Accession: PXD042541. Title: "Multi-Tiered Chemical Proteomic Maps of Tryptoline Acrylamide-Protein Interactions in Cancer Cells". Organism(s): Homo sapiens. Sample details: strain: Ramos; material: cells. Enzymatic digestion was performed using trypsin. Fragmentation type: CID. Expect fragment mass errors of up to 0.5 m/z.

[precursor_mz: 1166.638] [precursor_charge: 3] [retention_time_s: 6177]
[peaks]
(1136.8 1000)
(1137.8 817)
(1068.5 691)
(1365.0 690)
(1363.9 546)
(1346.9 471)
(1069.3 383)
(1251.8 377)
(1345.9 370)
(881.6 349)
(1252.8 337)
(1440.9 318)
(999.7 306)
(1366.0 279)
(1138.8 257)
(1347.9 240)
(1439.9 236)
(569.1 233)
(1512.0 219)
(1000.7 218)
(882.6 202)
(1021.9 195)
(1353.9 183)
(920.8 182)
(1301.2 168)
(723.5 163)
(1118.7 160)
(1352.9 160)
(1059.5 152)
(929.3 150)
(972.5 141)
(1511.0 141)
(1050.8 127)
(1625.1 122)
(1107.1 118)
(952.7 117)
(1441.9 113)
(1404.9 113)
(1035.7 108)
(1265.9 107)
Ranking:
#1 NQQLHTVTLQTVPLTTVIASTDPSAGTGSQK[+304.2071]: highly likely
Modified residues: a TMTpro tag on K31 | Elemental formula: C144[13C]7H254N40[15N]2O52 | Calculated monoisotopic mass: 3496.8698 Da | Share of listed intensity explained: 56% | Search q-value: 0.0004 | Neutral mass: 3496.892 Da | Residues the ladder does not order: N1-L9, Q10-V12, P13-I18, P23-S24, G26-T27, G28-K31
Labelled peaks:
mz,ion
723.5,y4
881.6,y6
952.7,y7
1136.8,y9
569.1,y9(2+)
1251.8,y10
1352.9,y11
1439.9,y12
1511.0,y13
1068.5,y19(2+)
1035.7,b9
1363.9,b12
1118.7,y9-H2O
1059.5,y19-H2O(2+)
1345.9,b12-H2O
929.3,b17-H2O(2+)
882.6,y6+i
1137.8,y9+i
1252.8,y10+i